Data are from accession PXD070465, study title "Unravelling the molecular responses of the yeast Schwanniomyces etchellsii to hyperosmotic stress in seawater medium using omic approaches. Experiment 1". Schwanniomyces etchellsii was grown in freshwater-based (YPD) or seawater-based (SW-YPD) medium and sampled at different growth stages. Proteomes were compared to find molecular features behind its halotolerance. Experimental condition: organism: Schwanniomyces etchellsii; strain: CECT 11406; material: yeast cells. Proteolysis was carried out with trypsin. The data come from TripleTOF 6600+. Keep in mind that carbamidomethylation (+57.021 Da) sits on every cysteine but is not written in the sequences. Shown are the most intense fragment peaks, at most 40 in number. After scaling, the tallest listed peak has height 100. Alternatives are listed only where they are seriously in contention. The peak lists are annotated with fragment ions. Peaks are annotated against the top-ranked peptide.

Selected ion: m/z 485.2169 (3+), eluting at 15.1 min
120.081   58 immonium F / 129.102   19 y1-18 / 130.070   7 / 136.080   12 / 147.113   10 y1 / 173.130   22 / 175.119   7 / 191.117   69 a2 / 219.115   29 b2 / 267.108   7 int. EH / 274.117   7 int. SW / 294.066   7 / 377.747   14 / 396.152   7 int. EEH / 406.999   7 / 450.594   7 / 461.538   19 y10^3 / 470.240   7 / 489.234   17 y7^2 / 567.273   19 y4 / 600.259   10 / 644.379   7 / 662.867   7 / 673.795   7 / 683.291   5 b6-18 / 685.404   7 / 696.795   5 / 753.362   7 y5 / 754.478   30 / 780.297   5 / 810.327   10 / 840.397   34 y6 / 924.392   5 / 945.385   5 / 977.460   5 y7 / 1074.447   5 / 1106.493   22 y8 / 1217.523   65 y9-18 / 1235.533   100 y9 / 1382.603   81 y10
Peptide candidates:
1. AFEEHSWEQYK | very strong, 99%
Chemical formula: C67H88N16O21
Explained intensity: 75%
Backbone bonds with an ion: 8 of 10
Observed mass: 1452.629 Da